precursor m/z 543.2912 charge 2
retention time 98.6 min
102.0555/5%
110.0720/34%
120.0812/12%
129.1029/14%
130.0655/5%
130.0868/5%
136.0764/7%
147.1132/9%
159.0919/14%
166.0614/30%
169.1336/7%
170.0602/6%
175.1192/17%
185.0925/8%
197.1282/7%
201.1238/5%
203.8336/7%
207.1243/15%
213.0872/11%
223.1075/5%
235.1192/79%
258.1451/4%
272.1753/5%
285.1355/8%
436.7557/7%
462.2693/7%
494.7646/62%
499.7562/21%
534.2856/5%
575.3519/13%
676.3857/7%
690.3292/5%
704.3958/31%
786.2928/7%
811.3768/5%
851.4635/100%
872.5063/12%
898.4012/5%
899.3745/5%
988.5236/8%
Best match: PHFELSSLR
Chance of being right: 99%
Mods: none
Formula: C49H76N14O14
Monoisotopic mass: 1084.5665 Da
Precursor error: +1.2 ppm
Cleavages seen: 6 of 8
From protein: Titin (TTN, Q8WZ42)
Termini: one end was not made by the enzyme
Peak identities:
102.0555,E immonium
110.0720,H immonium
120.0812,F immonium
175.1192,y_1
201.1238,int LS
207.1243,a_2
235.1192,b_2
285.1355,int HF
462.2693,y_4
494.7646,y_8^2
534.2856,p-H2O^2
575.3519,y_5
704.3958,y_6
851.4635,y_7
988.5236,y_8

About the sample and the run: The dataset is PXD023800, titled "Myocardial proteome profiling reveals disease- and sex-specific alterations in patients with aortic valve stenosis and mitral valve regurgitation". This one is from Homo sapiens. Conditions of this sample: run type: pooled QC; method: Q Exactive HF-X, label-free data-dependent acquisition, unfractionated. Enzymatic digestion was performed using trypsin. MS2 fragmentation method: HCD.